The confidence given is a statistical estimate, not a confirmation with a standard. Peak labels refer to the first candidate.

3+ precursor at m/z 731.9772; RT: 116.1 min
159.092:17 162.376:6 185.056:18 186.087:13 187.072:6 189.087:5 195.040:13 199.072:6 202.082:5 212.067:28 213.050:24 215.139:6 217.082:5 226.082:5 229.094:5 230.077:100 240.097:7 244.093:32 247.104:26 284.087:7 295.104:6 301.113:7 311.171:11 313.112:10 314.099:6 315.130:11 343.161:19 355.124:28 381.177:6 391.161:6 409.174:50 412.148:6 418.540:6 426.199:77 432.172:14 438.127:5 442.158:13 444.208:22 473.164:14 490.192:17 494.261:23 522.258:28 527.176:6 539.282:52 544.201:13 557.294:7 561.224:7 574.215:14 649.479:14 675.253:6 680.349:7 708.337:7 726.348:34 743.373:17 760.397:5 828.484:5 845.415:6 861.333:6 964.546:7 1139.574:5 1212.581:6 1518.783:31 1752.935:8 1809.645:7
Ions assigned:
m/z 247.104: y_2
m/z 490.192: y_5
m/z 561.224: y_6
m/z 230.077: b_2
m/z 343.161: b_3
m/z 444.208: b_4
m/z 557.294: b_5
m/z 743.373: b_6
m/z 229.094: y_2-H2O
m/z 301.113: y_3-NH3
m/z 473.164: y_5-NH3
m/z 544.201: y_6-NH3
m/z 212.067: b_2-H2O
m/z 213.050: b_2-NH3
m/z 426.199: b_4-H2O
m/z 539.282: b_5-H2O
m/z 726.348: b_6-NH3
m/z 202.082: a_2
m/z 186.087: internal AN
m/z 187.072: internal DA
m/z 189.087: internal TS
m/z 199.072: internal SE-H2O
m/z 215.139: internal LT
m/z 217.082: internal SE
m/z 244.093: internal DQ
m/z 315.130: internal AGDA
m/z 432.172: internal TSDQ
m/z 159.092: immonium W
Proposed peptide: DNLTLWTSDQQDSEAGDANN
Match probability: 90%
Elemental formula: C88H132N26O40
Precursor error: +0.2 ppm
Intensity explained: 60%
Order not shown by the fragments: D1-N2, T7-E14, G16-A18

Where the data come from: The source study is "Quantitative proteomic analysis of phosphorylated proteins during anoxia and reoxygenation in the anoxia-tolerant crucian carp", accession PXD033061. Source organism: Carassius carassius. Conditions of this sample: material: brain; extract: phosphopeptides (TiO2 enrichment). The proteins underwent trypsin digestion. Measurements were performed with Q Exactive as the instrument.